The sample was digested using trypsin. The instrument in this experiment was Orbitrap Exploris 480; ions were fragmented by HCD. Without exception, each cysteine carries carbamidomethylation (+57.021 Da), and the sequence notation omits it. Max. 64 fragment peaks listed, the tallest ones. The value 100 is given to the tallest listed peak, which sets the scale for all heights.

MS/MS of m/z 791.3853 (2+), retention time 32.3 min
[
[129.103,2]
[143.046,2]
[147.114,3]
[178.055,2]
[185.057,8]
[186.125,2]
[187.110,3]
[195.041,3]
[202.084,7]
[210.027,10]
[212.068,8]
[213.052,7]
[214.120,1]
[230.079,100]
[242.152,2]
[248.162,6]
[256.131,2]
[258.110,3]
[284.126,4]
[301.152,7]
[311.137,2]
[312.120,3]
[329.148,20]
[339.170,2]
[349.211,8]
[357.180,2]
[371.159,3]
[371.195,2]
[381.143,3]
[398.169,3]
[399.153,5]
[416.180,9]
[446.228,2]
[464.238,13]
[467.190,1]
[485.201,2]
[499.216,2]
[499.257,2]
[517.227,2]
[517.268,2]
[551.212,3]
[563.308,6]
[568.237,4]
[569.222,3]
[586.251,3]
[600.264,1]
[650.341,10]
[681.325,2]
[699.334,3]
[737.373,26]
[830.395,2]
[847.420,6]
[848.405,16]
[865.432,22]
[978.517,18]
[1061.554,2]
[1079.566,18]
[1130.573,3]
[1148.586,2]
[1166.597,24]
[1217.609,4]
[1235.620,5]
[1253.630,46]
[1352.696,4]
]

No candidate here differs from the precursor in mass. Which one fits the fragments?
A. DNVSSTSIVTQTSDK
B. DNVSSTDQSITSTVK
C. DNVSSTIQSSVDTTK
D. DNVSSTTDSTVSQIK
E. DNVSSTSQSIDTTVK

C - DNVSSTIQSSVDTTK.

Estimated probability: 99%
What each peak is:
* 129.10 = y1-18
* 147.11 = y1
* 186.13 = internal-NV-28
* 187.11 = internal-VS
* 202.08 = a2
* 212.07 = b2-18
* 213.05 = b2-17
* 214.12 = internal-NV
* 230.08 = b2
* 242.15 = internal-IQ
* 248.16 = y2
* 301.15 = a3
* 311.14 = b3-18
* 312.12 = b3-17
* 329.15 = b3
* 349.21 = y3
* 398.17 = b4-18
* 399.15 = b4-17
* 416.18 = b4
* 446.23 = y4-18
* 464.24 = y4
* 485.20 = b5-18
* 563.31 = y5
* 586.25 = b6-18
* 650.34 = y6
* 699.33 = b7-18
* 737.37 = y7
* 847.42 = y8-18
* 848.41 = y8-17
* 865.43 = y8
* 978.52 = y9
* 1061.55 = y10-18
* 1079.57 = y10
* 1148.59 = y11-18
* 1166.60 = y11
* 1235.62 = y12-18
* 1253.63 = y12
* 1352.70 = y13